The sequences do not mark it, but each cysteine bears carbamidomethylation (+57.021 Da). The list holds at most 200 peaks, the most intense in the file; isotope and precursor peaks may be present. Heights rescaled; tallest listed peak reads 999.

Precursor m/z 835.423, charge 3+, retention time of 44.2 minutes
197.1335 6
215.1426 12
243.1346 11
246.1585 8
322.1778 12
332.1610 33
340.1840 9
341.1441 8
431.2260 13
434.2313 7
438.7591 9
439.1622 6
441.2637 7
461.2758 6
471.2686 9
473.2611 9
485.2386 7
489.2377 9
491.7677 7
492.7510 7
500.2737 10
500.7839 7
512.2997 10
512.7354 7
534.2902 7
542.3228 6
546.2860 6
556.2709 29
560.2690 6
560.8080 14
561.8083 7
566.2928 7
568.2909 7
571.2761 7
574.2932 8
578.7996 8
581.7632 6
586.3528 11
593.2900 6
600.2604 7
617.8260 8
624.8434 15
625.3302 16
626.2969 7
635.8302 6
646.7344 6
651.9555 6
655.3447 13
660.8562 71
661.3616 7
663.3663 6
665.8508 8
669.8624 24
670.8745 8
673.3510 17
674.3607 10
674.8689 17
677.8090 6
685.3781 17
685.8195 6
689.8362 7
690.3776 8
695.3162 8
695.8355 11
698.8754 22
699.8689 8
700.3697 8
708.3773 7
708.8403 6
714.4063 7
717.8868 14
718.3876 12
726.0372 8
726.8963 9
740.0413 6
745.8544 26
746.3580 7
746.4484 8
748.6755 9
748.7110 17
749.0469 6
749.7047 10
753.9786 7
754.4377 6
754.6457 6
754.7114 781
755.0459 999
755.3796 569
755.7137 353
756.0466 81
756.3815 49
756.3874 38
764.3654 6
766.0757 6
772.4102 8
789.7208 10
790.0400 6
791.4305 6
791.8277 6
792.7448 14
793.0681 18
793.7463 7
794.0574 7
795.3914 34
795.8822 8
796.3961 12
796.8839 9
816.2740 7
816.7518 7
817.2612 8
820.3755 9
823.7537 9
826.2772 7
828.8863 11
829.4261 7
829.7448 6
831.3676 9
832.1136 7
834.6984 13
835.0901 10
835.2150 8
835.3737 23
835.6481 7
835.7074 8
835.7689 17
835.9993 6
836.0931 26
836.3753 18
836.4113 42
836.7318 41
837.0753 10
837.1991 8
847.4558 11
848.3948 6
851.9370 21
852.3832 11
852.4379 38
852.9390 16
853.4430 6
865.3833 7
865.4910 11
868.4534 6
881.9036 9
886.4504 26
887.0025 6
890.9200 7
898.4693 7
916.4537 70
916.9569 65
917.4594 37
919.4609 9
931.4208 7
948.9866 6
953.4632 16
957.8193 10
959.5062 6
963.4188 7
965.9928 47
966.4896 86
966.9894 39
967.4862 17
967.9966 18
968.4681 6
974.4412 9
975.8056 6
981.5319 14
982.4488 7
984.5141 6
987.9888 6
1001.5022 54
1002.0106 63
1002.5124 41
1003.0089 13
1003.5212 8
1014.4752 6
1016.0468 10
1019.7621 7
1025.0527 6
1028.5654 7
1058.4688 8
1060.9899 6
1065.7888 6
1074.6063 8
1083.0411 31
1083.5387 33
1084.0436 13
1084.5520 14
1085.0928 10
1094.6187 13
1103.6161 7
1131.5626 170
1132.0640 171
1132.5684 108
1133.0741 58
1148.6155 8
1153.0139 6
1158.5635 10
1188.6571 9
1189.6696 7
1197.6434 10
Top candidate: EIPYAVEIVTEEFHETDTIIR
Estimated confidence: 0.99
Could also be: nothing close
PTMs: none; Formula: C113H174N26O38; Calculated mass: 2503.2482 Da; Share of listed intensity explained: 67%; Cleavages seen: 11 of 20; Precursor neutral mass: 2503.247 Da
Labelled peaks: y7 (847.4558), y8 +H (984.5141), y8^2+ (492.7510), y9 +F (1131.5626), y9^2+ (566.2928), y12^2+ +TEE (745.8544), y13^2+ +V (795.3914), y14^2+ +I (851.9370), y15^2+ +E (916.4537), y16^2+ +V (965.9928), y17^2+ +A (1001.5022), y18^2+ +Y (1083.0411), y19^3+ +P (754.7114), b2 +EI (243.1346), b3 +P (340.1840), b5 +YA (574.2932), b6 +V (673.3510), y8-H2O (966.4896), b3-H2O (322.1778), b4-H2O (485.2386), b5-H2O (556.2709), b6-H2O (655.3447), a2 (215.1426), precursor-H2O^3+ (829.4261), precursor-NH3^3+ (829.7448), int PYA (332.1610), int PYAV (431.2260), int PYAVE (560.2690), b6 13C (674.3607), y12^2+ 13C (746.3580), y19^3+ 13C (755.0459), y19^3+ 13C2 (755.3796), y19^3+ 13C3 (755.7137), y14^2+ 13C (852.4379), y14^2+ 13C2 (852.9390), y14^2+ 13C3 (853.4430), y15^2+ 13C (916.9569), y15^2+ 13C2 (917.4594), y8-H2O 13C (967.4862), y17^2+ 13C (1002.0106), y17^2+ 13C2 (1002.5124), y17^2+ 13C3 (1003.0089), y18^2+ 13C (1083.5387), y18^2+ 13C2 (1084.0436), y18^2+ 13C3 (1084.5520), y9 13C (1132.5684)

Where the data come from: Organism of origin: Flavobacterium sp. F52. The sample: strain: DSM2064 (UW101); material: whole cells; medium: minimal A medium with xyloglucan. Digestion of the proteins employed trypsin. Acquisition instrument: Orbitrap Fusion.